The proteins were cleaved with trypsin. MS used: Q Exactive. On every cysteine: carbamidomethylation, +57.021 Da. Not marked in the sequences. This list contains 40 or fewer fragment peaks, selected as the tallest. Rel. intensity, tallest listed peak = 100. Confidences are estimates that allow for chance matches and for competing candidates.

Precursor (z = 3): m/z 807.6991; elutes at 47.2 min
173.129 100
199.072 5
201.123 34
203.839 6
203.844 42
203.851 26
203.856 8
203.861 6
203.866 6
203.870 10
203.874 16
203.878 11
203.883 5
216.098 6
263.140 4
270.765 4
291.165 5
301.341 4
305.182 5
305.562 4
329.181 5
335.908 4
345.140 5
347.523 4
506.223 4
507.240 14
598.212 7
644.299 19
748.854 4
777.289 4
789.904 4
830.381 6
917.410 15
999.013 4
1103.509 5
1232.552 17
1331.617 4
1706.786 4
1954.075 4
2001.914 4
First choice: TVQSSDQSQEVESVSWHSDGTK
Confidence: high
Runners-up: none found
PTMs: none; Calculated monoisotopic mass: 2420.0728 Da; Explained intensity: 53%; Backbone bonds with an ion: 10 of 21; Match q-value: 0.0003; Measured neutral mass: 2420.075 Da; Cleavage: one end was not made by the enzyme
What each peak is: 173.129 = a2, 201.123 = b2, 216.098 = int QS, 305.182 = y3, 329.181 = b3, 345.140 = int SQE, 507.240 = y5, 644.299 = y6, 830.381 = y7, 917.410 = y8, 1103.509 = y10, 1232.552 = y11, 1331.617 = y12